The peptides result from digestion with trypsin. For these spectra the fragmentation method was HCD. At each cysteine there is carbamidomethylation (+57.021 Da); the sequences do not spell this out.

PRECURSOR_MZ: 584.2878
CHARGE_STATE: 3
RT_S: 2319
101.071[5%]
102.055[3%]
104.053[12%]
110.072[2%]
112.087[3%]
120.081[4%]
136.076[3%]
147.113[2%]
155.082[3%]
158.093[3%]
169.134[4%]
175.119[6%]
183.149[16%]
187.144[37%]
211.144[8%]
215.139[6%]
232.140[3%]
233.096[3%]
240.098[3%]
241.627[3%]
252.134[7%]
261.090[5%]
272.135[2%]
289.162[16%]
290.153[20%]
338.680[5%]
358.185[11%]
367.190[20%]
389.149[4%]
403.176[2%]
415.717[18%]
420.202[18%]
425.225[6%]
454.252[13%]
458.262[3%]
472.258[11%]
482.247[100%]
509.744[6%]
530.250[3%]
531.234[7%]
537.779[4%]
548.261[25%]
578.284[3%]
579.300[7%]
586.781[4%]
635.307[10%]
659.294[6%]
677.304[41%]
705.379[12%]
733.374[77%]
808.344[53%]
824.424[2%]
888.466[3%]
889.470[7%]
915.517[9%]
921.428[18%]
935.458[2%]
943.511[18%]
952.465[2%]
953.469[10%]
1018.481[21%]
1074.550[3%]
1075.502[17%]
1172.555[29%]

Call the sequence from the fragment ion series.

The precursor, m/z 584.2878 with charge state 3+, has neutral mass 1749.842 Da.

y ions: C-terminus first, starting mass water plus a proton (19.018):
y1 175.119: +156.101 = R
y2 232.140: +57.021 = G
y3 289.162: +57.022 = G
y4 420.202: +131.040 = M
y5 548.261: +128.059 = Q
y6 677.304: +129.043 = E
y7 808.344: +131.040 = M
y8 921.428: +113.084 = L/I
y9 1018.481: +97.053 = P
y10 1075.502: +57.021 = G
y11 1172.555: +97.053 = P
Last y ion to MH+: 578.29 = residues not identified by this step

Start at 1.007 (a proton) and follow the b series from the N-terminus:
b ion 425.225: +424.218 = residues not identified by this step
b ion 482.247: +57.022 = G
b ion 579.300: +97.053 = P
b ion 733.374: +154.074 = a gap that could be G + P
b ion 943.511: +210.137 = a gap that could be L/I + P
b ion 1074.550: +131.039 = M

So far the sequence reads <gap 424.218>GPPGPLMEQMGGR, with masses in place of the unread parts. L is written for L/I.

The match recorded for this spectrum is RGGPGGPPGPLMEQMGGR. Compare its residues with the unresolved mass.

424.218: RGGPG, 424.218 by calculation
Whole peptide: calculated 1749.840 Da, measured 1749.842.

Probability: 99%
Explained peaks:
ion	m/z
Q immonium	101.071
E immonium	102.055
M immonium	104.053
R-NH3 immonium	112.087
int(GP)	155.082
y1-NH3+	158.093
y1+	175.119
int(PL-CO)	183.149
int(PL)	211.144
y2+	232.140
int(ME-CO)	233.096
b6++	241.627
int(GPP)	252.134
int(ME)	261.090
y3-NH3+	272.135
y3+	289.162
b7++	290.153
b8++	338.680
b9-H2O++	358.185
b9++	367.190
int(MEQ)	389.149
y4-NH3+	403.176
b10++	415.717
y4+	420.202
b5+	425.225
a6+	454.252
b11++	472.258
b6+	482.247
y9++	509.744
y5-NH3+	531.234
b12++	537.779
y5+	548.261
prec-H2O+++	578.284
b7+	579.300
y11++	586.781
y12++	635.307
y6-H2O+	659.294
y6+	677.304
a9+	705.379
b9+	733.374
y7+	808.344
a11+	915.517
y8+	921.428
b11+	943.511
y9+	1018.481
b12+	1074.550
y10+	1075.502
y11+	1172.555